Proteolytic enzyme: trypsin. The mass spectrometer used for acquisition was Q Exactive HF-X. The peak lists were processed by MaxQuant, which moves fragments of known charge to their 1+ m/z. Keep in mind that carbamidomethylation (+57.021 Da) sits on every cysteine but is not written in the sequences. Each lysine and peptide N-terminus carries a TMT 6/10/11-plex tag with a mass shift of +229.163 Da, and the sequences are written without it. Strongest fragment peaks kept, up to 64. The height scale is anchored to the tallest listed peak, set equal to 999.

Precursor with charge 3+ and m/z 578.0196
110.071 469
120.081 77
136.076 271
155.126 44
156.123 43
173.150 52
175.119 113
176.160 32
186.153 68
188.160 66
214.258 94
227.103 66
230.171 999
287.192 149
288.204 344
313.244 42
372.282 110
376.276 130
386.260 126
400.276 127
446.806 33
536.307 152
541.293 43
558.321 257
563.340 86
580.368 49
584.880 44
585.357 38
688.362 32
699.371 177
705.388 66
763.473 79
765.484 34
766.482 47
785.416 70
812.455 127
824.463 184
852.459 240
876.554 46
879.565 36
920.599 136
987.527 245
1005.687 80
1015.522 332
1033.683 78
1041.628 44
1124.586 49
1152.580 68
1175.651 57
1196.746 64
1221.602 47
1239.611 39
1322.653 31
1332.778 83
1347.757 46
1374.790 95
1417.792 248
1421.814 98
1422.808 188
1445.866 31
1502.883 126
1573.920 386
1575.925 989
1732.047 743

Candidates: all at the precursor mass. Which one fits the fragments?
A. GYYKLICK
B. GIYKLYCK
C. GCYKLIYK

Best fit: B
Matched ions (b and y): 5 for A, 13 for B and 3 for C.

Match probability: 0.99
Ions assigned: 136.076 [imm Y], 230.171 [cleaved tag], 287.192 [b1], 372.282 [a2], 376.276 [y1], 400.276 [b2], 536.307 [y2], 563.340 [b3], 585.357 [y5++], 699.371 [y3], 812.455 [y4], 920.599 [b4], 1005.687 [a5], 1033.683 [b5], 1196.746 [b6], 1332.778 [y6], 1445.866 [y7], 1732.047 [prec]